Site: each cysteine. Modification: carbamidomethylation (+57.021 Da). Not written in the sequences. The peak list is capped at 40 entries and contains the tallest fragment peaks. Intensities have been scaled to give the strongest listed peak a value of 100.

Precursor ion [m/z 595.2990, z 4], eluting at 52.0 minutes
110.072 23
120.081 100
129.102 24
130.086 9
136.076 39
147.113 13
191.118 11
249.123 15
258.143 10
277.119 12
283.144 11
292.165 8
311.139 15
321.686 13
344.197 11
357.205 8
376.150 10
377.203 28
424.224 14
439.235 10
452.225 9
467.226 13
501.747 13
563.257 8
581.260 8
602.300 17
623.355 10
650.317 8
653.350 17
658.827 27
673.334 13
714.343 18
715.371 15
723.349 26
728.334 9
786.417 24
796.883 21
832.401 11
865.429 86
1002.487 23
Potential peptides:
#1 YKFYLAFENSLHPDYITEK - near certain
Modifications: none
Elemental formula: C114H160N24O32
Precursor mass error: +1.6 ppm
Share of listed intensity explained: 84%
Observed mass: 2377.167 Da
Assigned peaks:
110.07  H immonium
120.08  F immonium
129.10  y1-H2O
130.09  y1-NH3
136.08  Y immonium
147.11  y1
249.12  internal FE-CO
258.14  y2-H2O
277.12  internal FE
283.14  internal FY-CO
292.17  b2
311.14  internal FY
376.15  internal PDY
377.20  y3
424.22  internal FYL
439.24  b3
452.23  internal NSLH
501.75  y8^2+
602.30  b4
650.32  y11-NH3^2+
653.35  y5
658.83  y11^2+
714.34  y12-H2O^2+
723.35  y12^2+
786.42  b6
796.88  y13^2+
832.40  y14^2+
865.43  y7
1002.49  y8

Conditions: Sample from Homo sapiens. Digestion protease: trypsin. Frag. method: HCD.